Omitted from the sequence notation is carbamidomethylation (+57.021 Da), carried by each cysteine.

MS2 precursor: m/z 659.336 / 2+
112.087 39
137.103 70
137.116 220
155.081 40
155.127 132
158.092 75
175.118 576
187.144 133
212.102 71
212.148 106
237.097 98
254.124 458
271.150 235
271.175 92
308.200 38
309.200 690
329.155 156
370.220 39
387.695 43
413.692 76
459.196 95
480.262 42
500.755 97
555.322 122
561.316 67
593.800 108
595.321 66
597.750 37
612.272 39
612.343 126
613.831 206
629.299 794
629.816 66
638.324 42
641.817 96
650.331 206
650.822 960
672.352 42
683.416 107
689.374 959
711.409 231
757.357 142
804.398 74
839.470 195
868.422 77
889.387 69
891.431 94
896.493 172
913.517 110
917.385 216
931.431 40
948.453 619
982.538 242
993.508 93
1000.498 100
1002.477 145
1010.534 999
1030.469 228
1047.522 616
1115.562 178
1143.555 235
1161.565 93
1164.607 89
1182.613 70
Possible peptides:
#1 NRVGSDQCLLR | secure, 99%
Mods: only the fixed ones
Formula: C52H92N20O18S
Calculated mass: 1316.6619 Da
Intensity explained: 58%
Protein match: Coxsackievirus and adenovirus receptor (CXADR, P78310)
Protein positions: 216-226
Species: Homo sapiens
Observed mass: 1316.657 Da
Ion assignments:
112.087 39 immonium R-NH3
137.103 70 ?
137.116 220 ?
155.081 40 ?
155.127 132 ?
158.092 75 y1-NH3
175.118 576 y1
187.144 133 ?
212.102 71 ?
212.148 106 ?
237.097 98 ?
254.124 458 b2-NH3
271.150 235 b2
271.175 92 y2-NH3
308.200 38 ?
309.200 690 ?
329.155 156 ?
370.220 39 b3
387.695 43 ?
413.692 76 ?
459.196 95 b8^2
480.262 42 ?
500.755 97 ?
555.322 122 ?
561.316 67 y4
593.800 108 y10-NH3^2
595.321 66 ?
597.750 37 ?
612.272 39 b6-NH3
612.343 126 ?
613.831 206 ?
629.299 794 b6
629.816 66 ?
638.324 42 ?
641.817 96 ?
650.331 206 p-H2O^2
650.822 960 p-NH3^2
672.352 42 y5-NH3
683.416 107 ?
689.374 959 y5
711.409 231 ?
757.357 142 b7
804.398 74 y6
839.470 195 ?
868.422 77 ?
889.387 69 a8
891.431 94 y7
896.493 172 ?
913.517 110 ?
917.385 216 b8
931.431 40 y8-NH3
948.453 619 y8
982.538 242 ?
993.508 93 ?
1000.498 100 ?
1002.477 145 a9
1010.534 999 ?
1030.469 228 b9
1047.522 616 y9
1115.562 178 a10
1143.555 235 b10
1161.565 93 ?
1164.607 89 ?
1182.613 70 ?

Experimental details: The specimen is from Homo sapiens. Conditions of this sample: strain: HEK293; material: cells; extract: total proteome; method: SILAC labelling; fraction: 02. Digestion enzyme: trypsin. Spectra were acquired by HCD fragmentation.